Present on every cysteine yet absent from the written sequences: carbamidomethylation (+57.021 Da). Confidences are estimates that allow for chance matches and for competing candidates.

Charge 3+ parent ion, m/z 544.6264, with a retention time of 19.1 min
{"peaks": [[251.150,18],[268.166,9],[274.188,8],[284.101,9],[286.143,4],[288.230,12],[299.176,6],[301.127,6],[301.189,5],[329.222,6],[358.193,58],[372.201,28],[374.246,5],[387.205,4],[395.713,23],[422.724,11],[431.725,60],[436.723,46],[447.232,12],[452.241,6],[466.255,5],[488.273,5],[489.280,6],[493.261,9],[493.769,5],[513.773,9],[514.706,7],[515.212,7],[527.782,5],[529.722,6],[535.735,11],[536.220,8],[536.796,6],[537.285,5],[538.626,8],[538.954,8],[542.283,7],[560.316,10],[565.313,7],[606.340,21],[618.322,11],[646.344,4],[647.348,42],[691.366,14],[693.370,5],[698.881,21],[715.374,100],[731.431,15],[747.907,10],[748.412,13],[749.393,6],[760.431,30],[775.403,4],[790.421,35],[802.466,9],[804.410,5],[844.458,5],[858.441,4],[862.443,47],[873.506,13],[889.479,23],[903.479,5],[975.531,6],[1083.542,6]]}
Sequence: HLNALGHEISLANSR, firm
Formula: C69H114N24O22
Source protein: NADP oxidoreductase, coenzyme F420-dependent (MXAN_2180, Q1DAC0)
Taxon: Myxococcus xanthus
Observed mass: 1630.857 Da
Residues whose order the peaks leave open: N3-L5, A12-R15
Peaks accounted for: 251.15 [b2] | 372.20 [b7++] | 436.72 [b8++] | 447.23 [y4] | 493.26 [b9++] | 513.77 [y9++] | 527.78 [b10-H2O++] | 538.63 [parent-H2O+++] | 538.95 [parent-NH3+++] | 542.28 [y10++] | 560.32 [y5] | 606.34 [b6] | 647.35 [y6] | 691.37 [y13++] | 747.91 [y14++] | 748.41 [y14++ isotope] | 760.43 [y7] | 889.48 [y8] | 1083.54 [y10]

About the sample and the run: Sampled organism(s): Myxococcus xanthus DK 1622. Sample conditions: strain: DK1622 background; material: cells. Cleavage enzyme: trypsin. The instrument was Orbitrap Exploris 480, and the fragmentation method was HCD.